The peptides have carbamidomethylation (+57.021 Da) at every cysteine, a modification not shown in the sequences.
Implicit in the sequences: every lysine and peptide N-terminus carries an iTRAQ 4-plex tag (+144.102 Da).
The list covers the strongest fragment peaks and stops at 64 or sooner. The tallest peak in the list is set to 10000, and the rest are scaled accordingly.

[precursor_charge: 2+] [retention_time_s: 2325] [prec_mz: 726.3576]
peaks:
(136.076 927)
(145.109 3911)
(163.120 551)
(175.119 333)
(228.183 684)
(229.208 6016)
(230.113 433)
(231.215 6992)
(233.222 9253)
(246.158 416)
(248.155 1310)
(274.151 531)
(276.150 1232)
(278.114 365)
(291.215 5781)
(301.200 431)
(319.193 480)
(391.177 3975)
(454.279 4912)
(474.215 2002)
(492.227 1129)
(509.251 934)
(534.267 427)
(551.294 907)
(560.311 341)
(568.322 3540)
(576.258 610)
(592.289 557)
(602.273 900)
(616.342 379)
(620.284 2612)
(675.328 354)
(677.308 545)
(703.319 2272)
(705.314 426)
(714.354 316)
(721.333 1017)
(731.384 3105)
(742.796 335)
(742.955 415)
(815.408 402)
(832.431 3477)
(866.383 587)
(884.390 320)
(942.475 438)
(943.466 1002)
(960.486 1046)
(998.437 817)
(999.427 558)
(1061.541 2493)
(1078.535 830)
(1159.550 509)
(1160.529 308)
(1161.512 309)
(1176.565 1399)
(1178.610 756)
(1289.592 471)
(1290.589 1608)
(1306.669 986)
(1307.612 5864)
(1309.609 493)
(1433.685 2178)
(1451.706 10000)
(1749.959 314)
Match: MDTQTYNYK
Match confidence: 0.99
Monoisotopic mass: 1450.7006 Da; Precursor mass error: +0.0 ppm; Matched intensity: 59%; Observed mass: 1450.701 Da
Peak assignments: 1451.71 [parent], 291.22 [y1], 454.28 [y2], 391.18 [b2], 145.11 [cleaved tag], 568.32 [y3], 832.43 [y5], 731.38 [y4], 620.28 [b4], 1061.54 [y7], 703.32 [b5-H2O], 474.22 [b3-H2O], 1176.57 [y8], 248.16 [a1], 276.15 [b1], 492.23 [b3], 960.49 [y6], 721.33 [b5], 943.47 [y6-NH3], 136.08 [Y immonium], 551.29 [y3-NH3], 602.27 [b4-H2O], 998.44 [b7], 866.38 [b6-H2O], 592.29 [a4], 1159.55 [y8-NH3], 942.48 [y6-H2O], 230.11 [internal-TQ], 815.41 [y5-NH3], 278.11 [internal-YN], 884.39 [b6], 714.35 [y4-NH3], 1161.51 [b8]

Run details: Taxon: Neisseria gonorrhoeae. Sample conditions: material: cells; medium: GC agar; time: 20 h growth; extract: whole-cell lysate, tryptic peptides; itraq channels: reference strain ATCC 49226 (114) and three cephalosporin-resistant clinical isolates (115, 116, 117). enzyme=trypsin. Spectrometer: Q Exactive.